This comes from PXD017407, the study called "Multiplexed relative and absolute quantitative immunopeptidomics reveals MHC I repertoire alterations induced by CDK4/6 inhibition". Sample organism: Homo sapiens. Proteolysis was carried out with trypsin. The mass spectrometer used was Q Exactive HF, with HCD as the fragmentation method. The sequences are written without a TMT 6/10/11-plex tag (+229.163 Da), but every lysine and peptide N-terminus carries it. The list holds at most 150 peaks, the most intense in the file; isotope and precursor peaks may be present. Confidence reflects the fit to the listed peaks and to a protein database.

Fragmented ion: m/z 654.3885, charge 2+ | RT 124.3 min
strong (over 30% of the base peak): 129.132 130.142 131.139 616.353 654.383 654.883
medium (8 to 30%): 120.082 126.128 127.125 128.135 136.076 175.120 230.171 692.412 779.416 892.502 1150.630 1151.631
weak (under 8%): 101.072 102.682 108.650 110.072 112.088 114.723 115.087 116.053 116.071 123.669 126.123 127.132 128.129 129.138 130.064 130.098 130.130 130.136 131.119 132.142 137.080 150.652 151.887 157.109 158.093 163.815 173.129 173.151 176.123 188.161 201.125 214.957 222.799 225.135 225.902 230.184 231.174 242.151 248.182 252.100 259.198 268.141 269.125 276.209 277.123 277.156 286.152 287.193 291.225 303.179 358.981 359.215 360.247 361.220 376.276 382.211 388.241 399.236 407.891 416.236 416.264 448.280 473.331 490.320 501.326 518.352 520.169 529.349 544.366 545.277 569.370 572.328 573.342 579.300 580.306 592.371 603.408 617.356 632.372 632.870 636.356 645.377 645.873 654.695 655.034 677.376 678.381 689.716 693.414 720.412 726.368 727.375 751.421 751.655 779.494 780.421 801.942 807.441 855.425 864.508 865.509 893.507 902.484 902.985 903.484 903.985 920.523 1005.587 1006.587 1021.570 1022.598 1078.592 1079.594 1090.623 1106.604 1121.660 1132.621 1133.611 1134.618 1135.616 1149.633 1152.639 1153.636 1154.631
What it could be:
1. GTLDYILQR: 0.90
Modifications: only the fixed ones
Formula: C56[13C]4H99N14[15N]O17
Calculated mass: 1306.7448 Da
Mass error: +13.5 ppm
Explained intensity: 78%
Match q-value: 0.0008
Protein: Alpha-ketoglutarate-dependent dioxygenase FTO (FTO, Q9C0B1)
Protein positions: 329-337
Cleavage: one end was not made by the enzyme
Residues the ladder does not order: none
Fragment matches:
101.072	immonium Q
112.088	immonium R-NH3
126.123	tag reporter
126.128	tag reporter
127.125	tag reporter
127.132	tag reporter
128.129	tag reporter
128.135	tag reporter
129.132	tag reporter
129.138	tag reporter
130.130	tag reporter
130.136	tag reporter
130.142	tag reporter
131.139	tag reporter
132.142	tag reporter M+1
136.076	immonium Y
137.080	immonium Y M+1
157.109	y1-H2O
158.093	y1-NH3
175.120	y1
176.123	y1 M+1
230.171	tag ion
231.174	tag ion M+1
242.151	int LQ
259.198	a1
277.156	int YI
286.152	y2-NH3
287.193	b1
303.179	y2
360.247	a2
388.241	b2
399.236	y3-NH3
416.264	y3
473.331	a3
501.326	b3
529.349	y4
616.353	b4
617.356	b4 M+1
645.377	precursor-H2O 2+
645.873	precursor-NH3 2+
654.383	precursor 2+
654.883	precursor 2+ M+1
692.412	y5
693.414	y5 M+1
751.421	a5
779.416	b5
780.421	b5 M+1
807.441	y6
864.508	a6
865.509	a6 M+1
892.502	b6
893.507	b6 M+1
920.523	y7
1005.587	b7
1006.587	b7 M+1
1021.570	y8